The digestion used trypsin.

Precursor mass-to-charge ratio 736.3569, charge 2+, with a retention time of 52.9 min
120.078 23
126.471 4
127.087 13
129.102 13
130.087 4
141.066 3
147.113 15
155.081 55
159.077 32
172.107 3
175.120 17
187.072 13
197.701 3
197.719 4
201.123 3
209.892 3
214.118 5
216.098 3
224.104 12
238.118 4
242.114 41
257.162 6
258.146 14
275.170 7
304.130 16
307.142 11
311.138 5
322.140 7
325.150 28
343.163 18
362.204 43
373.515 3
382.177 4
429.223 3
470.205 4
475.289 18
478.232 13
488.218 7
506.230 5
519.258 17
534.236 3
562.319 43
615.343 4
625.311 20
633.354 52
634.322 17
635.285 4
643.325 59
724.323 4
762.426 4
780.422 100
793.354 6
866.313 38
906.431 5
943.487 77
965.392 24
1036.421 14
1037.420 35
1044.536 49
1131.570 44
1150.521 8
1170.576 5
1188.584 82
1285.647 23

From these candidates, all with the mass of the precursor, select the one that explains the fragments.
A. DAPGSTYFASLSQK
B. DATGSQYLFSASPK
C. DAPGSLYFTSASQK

Final answer: A, DAPGSTYFASLSQK.

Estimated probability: 0.99
Labelled peaks: y1+ 147.113; y2+ 275.170; y3+ 362.204; y4+ 475.289; y5+ 562.319; y6+ 633.354; y7+ 780.422; y8+ 943.487; y9+ 1044.536; y10+ 1131.570; y11+ 1188.584; y12+ 1285.647; y12++ 643.325; b2+ 187.072; y1-H2O+ 129.102; y1-NH3+ 130.087; y2-H2O+ 257.162; y2-NH3+ 258.146; y6-H2O+ 615.343; y7-H2O+ 762.426; y11-H2O+ 1170.576; y12-H2O++ 634.322; a2+ 159.077; int. PG-CO 127.087; int. PG 155.081; int. SL 201.123; int. SQ 216.098; int. PGS-H2O 224.104; int. PGS 242.114; int. YF 311.138; int. PGST 343.163; int. YFA 382.177